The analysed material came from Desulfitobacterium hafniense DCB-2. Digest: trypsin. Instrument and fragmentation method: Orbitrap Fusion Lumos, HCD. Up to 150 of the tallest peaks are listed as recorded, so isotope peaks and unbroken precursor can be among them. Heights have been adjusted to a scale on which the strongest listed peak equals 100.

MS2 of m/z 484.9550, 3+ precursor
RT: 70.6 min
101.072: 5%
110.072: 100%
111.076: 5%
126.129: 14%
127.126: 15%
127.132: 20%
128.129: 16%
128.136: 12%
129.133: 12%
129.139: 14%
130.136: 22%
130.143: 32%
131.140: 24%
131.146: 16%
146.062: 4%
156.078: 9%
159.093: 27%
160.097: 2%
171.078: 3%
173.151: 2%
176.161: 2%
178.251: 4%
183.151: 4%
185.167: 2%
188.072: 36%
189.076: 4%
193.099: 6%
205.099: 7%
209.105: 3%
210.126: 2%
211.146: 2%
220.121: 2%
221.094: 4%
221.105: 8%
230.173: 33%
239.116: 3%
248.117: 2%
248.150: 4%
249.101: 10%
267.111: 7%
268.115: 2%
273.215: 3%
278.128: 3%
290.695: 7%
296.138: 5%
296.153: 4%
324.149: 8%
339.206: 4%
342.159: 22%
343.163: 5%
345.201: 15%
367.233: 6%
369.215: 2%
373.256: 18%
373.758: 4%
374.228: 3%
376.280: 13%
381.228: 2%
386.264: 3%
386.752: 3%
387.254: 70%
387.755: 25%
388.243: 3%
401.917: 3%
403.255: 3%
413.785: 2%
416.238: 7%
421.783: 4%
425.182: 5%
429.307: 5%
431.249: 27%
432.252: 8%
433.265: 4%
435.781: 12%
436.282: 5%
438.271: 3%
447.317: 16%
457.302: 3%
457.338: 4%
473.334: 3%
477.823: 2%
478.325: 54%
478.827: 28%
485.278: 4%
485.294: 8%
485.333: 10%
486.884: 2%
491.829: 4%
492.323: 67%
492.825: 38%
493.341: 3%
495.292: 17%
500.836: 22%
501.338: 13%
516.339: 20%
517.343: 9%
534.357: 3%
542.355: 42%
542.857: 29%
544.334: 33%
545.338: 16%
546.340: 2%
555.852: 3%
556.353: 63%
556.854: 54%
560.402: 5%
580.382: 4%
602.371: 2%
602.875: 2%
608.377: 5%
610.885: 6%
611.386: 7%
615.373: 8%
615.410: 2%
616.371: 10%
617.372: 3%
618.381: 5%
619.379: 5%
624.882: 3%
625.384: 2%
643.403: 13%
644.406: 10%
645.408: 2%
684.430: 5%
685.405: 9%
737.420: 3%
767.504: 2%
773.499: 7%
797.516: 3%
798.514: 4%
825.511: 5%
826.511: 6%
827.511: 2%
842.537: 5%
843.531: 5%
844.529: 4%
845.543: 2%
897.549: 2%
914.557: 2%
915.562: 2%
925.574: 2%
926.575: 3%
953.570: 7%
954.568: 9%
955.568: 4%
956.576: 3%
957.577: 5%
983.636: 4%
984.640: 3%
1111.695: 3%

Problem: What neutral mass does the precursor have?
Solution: Neutral mass: 1451.843 Da; formula: (m/z − 1.00728) × 3.

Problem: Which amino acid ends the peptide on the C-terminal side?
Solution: Residue: tryptophan (W).

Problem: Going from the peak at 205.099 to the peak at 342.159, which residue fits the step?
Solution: The difference is 137.060, which corresponds to histidine (H), residue mass 137.059.

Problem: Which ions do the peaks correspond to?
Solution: 205.099: y(1), 342.159: y(2), 345.201: b(1), 416.238: b(2), 773.499: b(3), 387.254: b(3)²⁺, 435.781: b(4)²⁺, 983.636: b(5), 492.323: b(5)²⁺, 1111.695: b(6), 556.353: b(6)²⁺, 624.882: b(7)²⁺, 324.149: y(2)-H2O, 616.371: b(7)-NH3²⁺, 388.243: a(2), 339.206: int(PLQ), 101.072: imm. Q, 110.072: imm. H, 159.093: imm. W, 230.173: tag ion, 126.129: tag reporter, 127.126: tag reporter, 127.132: tag reporter, 128.129: tag reporter, 128.136: tag reporter, 129.133: tag reporter, 129.139: tag reporter, 130.136: tag reporter, 130.143: tag reporter, 131.140: tag reporter, 131.146: tag reporter, 111.076: imm. H isotope, 160.097: imm. W isotope, 343.163: y(2) isotope, 387.755: b(3)²⁺ isotope, 436.282: b(4)²⁺ isotope, 492.825: b(5)²⁺ isotope, 556.854: b(6)²⁺ isotope, 625.384: b(7)²⁺ isotope, 984.640: b(5) isotope

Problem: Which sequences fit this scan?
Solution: (tmt)-DAK(tmt)PLQHW - very strong